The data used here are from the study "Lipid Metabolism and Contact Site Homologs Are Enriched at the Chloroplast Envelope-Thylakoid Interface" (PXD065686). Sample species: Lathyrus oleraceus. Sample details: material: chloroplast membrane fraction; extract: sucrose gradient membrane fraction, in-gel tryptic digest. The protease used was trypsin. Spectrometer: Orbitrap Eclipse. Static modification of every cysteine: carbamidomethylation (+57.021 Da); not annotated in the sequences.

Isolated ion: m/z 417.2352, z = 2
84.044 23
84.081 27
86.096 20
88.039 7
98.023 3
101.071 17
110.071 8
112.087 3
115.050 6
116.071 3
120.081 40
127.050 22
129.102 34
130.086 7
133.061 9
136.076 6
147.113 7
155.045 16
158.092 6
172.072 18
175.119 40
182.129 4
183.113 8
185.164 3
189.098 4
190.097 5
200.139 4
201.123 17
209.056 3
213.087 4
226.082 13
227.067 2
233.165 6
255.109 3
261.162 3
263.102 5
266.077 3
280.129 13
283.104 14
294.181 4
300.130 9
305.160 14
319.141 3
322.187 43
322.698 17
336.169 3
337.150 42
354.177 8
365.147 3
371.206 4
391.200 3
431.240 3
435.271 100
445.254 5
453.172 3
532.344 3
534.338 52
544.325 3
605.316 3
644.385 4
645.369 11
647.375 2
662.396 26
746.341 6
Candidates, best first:
1) GNQVLFR, 99%
Modifications: none
Chemical formula: C37H60N12O10
Mass error: +0.4 ppm
Backbone bonds with an ion: 5 of 6
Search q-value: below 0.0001
Protein: indole-3-pyruvate monooxygenase (KIW84_031067, A0A9D5AZU3)
Precursor neutral mass: 832.456 Da
Annotated peaks: {"immonium Q-17": 84.044, "immonium L/I": 86.096, "immonium Q": 101.071, "immonium R-17": 112.087, "immonium F": 120.081, "b2-17": 155.045, "y1-17": 158.092, "b2": 172.072, "y1": 175.119, "int. LF-28": 233.165, "int. LF": 261.162, "b3-17": 283.104, "b3": 300.130, "y2-17": 305.160, "y2": 322.187, "y3": 435.271, "y4": 534.338, "y5-17": 645.369, "y5": 662.396}